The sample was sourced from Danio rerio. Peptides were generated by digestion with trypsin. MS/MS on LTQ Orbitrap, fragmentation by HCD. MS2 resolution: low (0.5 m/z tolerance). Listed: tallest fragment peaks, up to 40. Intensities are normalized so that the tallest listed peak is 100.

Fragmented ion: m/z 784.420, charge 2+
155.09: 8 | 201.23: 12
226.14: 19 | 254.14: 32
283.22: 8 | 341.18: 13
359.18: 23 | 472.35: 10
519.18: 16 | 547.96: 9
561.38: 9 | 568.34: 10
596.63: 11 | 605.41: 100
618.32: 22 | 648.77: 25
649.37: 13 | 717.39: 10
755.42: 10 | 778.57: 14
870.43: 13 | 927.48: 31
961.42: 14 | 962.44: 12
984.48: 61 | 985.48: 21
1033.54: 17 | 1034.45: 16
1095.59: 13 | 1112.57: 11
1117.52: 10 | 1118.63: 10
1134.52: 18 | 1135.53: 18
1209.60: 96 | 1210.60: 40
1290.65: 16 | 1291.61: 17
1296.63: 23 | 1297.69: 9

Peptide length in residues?
Peptide length = 15 residues.

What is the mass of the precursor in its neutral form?
Using (m/z − 1.00728) × 2, the mass is 1566.825 Da.

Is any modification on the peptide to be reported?
Modifications to report: none.

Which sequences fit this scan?
GTISPQGPLVVDQEK
Probability: 0.99

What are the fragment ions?
254.14: b3-H2O, 341.18: b4-H2O, 359.18: b4, 519.18: y4, 547.96: y10-H2O²⁺, 605.41: y11²⁺, 618.32: y5, 648.77: y12²⁺, 717.39: y6, 927.48: y8, 984.48: y9, 985.48: y9 iso1, 1095.59: y10-NH3, 1112.57: y10, 1209.60: y11, 1210.60: y11 iso1, 1296.63: y12, 1297.69: y12 iso1